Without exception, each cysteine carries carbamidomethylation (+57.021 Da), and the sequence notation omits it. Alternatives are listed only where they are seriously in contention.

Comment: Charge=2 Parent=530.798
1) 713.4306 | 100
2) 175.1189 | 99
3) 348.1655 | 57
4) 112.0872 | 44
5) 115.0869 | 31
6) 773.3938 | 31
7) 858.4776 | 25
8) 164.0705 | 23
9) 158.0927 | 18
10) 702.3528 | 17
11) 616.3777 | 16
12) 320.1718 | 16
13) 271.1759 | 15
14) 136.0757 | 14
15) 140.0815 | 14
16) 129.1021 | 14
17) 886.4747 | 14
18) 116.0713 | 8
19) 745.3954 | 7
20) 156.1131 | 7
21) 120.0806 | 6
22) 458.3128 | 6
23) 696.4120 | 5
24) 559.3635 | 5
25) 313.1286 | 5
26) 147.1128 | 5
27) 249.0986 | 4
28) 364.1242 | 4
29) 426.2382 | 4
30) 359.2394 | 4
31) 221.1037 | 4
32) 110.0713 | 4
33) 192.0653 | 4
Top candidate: (+27.99)-YRPGTVALR
Reliability: very likely
Could also be: n/a
Mods: formylation on the N-terminus
Elemental formula: C47H77N15O13
Explained intensity: 82%
Bond coverage: 7 of 8
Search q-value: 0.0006
Neutral mass: 1059.581 Da
Order not shown by the fragments: G4-T5
Ions assigned: 713.4306 = y7, 175.1189 = y1, 348.1655 = b2, 112.0872 = immonium R-NH3, 773.3938 = b7, 858.4776 = a8, 164.0705 = a1, 158.0927 = y1-NH3, 702.3528 = b6, 616.3777 = y6, 320.1718 = a2, 271.1759 = y2-NH3, 136.0757 = immonium Y, 886.4747 = b8, 745.3954 = a7, 458.3128 = y4, 696.4120 = y7-NH3, 359.2394 = y3, 192.0653 = b1

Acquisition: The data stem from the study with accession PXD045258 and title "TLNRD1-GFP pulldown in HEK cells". Material from Homo sapiens was analysed. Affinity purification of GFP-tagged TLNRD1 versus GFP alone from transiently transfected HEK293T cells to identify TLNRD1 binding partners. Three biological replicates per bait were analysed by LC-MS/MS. Recorded for this sample: strain: HEK293T; material: cell lysate; genotype: transient expression of GFP; treatment: GFP bait (control); medium: DMEM with 10% fetal bovine serum; extract: GFP-Trap pulldown. Proteolysis: trypsin. The spectra come from Orbitrap Fusion Lumos, and fragmentation was by HCD.